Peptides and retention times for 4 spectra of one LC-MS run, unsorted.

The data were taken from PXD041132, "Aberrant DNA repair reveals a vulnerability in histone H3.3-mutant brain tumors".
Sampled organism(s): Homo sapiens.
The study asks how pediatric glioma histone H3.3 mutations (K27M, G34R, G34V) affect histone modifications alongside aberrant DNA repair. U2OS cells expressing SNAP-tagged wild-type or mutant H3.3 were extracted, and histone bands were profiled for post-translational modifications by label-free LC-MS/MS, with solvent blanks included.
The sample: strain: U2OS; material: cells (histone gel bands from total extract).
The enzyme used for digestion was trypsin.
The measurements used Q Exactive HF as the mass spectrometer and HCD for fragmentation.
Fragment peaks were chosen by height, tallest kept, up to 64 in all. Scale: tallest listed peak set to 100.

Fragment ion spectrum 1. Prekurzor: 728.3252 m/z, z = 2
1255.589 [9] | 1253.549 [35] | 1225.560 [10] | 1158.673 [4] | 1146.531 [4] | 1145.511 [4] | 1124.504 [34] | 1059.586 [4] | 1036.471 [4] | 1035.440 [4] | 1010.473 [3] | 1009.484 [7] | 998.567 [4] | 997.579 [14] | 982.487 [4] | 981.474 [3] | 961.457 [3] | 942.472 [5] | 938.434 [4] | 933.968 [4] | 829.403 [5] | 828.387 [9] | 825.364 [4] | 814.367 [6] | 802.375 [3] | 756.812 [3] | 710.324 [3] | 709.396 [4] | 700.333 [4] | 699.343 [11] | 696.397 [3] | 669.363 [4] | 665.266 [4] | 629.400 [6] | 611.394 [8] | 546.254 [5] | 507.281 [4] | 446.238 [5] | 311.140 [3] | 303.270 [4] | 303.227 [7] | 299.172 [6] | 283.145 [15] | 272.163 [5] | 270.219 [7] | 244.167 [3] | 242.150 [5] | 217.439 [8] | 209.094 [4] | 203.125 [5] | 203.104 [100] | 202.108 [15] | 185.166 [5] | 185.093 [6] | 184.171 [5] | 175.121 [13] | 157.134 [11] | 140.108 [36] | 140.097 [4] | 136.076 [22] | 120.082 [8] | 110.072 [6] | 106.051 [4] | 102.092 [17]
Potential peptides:
1) YFDQRDLADEPS (confidence 99%)
Interpreted peaks: 106.051 = y1, 120.082 = immonium F, 136.076 = immonium Y, 185.093 = y2-H2O, 203.104 = y2, 283.145 = a2, 311.140 = b2, 710.324 = b5, 825.364 = b6, 938.434 = b7, 1009.484 = b8, 1124.504 = b9, 1145.511 = y10, 1225.560 = a10, 1253.549 = b10
Retention time: 44.3 min

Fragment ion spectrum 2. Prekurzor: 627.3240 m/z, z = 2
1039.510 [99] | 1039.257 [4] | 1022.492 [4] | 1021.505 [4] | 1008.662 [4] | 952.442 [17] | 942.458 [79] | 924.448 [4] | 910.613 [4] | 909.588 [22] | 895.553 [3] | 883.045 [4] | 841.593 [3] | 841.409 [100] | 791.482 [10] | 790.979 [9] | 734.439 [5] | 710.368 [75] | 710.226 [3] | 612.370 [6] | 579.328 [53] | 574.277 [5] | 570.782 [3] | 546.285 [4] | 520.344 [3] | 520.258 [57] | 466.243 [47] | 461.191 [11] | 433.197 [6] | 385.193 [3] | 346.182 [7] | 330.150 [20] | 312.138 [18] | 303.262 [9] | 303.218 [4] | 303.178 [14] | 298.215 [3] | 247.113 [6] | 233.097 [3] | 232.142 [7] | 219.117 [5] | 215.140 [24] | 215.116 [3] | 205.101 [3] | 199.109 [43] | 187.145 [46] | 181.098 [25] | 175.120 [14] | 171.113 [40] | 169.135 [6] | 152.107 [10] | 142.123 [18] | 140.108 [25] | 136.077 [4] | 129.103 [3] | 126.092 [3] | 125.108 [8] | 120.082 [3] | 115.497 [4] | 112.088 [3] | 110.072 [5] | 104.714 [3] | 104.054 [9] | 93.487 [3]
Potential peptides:
1) LTPTMMLYAGR (confidence 99%)
Interpreted peaks: 104.054 = immonium M, 112.088 = immonium R-NH3, 136.077 = immonium Y, 171.113 = int TP-CO, 175.120 = y1, 181.098 = int TP-H2O, 187.145 = a2, 199.109 = int TP, 205.101 = int TM-CO, 215.116 = y2-NH3, 215.140 = b2, 232.142 = y2, 233.097 = int TM, 303.178 = y3, 312.138 = int PTM-H2O, 330.150 = int PTM, 461.191 = int PTMM, 466.243 = y4, 520.258 = y9++, 570.782 = y10++, 574.277 = int PTMML, 579.328 = y5, 710.368 = y6, 841.409 = y7, 924.448 = y8-H2O, 942.458 = y8, 1021.505 = y9-H2O, 1039.510 = y9
Retention time: 54.3 min

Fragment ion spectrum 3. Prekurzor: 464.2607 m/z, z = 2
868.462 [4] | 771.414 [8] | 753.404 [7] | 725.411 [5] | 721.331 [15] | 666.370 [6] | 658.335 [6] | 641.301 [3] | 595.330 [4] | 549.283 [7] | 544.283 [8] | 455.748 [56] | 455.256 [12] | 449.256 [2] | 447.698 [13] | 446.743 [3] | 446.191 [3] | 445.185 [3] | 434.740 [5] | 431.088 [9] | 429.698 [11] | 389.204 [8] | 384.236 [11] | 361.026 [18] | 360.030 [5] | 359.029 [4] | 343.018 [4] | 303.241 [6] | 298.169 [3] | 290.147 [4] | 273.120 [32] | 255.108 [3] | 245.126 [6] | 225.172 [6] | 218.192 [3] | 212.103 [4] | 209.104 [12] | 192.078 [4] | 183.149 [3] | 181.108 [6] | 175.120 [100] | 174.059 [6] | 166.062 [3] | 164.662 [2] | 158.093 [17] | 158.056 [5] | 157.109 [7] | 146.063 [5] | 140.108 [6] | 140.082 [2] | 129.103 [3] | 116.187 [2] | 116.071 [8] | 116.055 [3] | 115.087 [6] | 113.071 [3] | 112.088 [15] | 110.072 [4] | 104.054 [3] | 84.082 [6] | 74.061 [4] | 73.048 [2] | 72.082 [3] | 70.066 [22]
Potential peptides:
1) RLNPNASR (confidence 99%)
Interpreted peaks: 70.066 = immonium P, 112.088 = immonium R-NH3, 157.109 = y1-H2O, 158.093 = y1-NH3, 175.120 = y1, 212.103 = int NP, 245.126 = y2-NH3, 255.108 = int NAS-H2O, 273.120 = int NAS, 298.169 = b5++, 384.236 = b3, 455.256 = parent-H2O++, 455.748 = parent-NH3++, 544.283 = y5, 595.330 = b5, 641.301 = y6-NH3, 658.335 = y6, 666.370 = b6, 725.411 = a7, 753.404 = b7, 771.414 = y7
Retention time: 25.4 min

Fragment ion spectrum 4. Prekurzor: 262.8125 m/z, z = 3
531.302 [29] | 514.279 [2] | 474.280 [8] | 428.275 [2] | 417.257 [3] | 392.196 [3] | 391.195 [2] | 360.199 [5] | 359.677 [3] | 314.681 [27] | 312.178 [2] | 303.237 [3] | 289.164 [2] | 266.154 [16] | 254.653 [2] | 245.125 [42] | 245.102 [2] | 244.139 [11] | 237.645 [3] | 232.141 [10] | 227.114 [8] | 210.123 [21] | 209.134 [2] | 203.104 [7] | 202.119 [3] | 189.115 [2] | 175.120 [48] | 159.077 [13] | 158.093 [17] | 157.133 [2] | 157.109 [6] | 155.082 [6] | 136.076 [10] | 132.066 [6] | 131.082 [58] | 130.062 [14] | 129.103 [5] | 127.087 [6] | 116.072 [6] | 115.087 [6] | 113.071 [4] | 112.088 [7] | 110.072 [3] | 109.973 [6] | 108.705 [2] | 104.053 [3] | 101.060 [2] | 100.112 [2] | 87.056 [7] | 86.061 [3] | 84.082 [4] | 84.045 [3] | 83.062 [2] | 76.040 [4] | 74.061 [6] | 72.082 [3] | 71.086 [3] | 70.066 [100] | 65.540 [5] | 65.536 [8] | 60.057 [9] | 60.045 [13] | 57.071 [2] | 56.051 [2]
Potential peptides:
1) SAPGGGGKR (confidence 95%)
Interpreted peaks: 60.045 = a1, 70.066 = immonium P, 84.082 = immonium K-NH3, 112.088 = immonium R-NH3, 127.087 = int PG-CO, 131.082 = a2, 155.082 = int PG, 157.109 = y1-H2O, 158.093 = y1-NH3, 159.077 = b2, 175.120 = y1, 209.134 = y4++, 210.123 = y7+++, 237.645 = y5++, 266.154 = y6++, 314.681 = y7++, 417.257 = y4, 474.280 = y5, 514.279 = y6-NH3, 531.302 = y6
Retention time: 21.6 min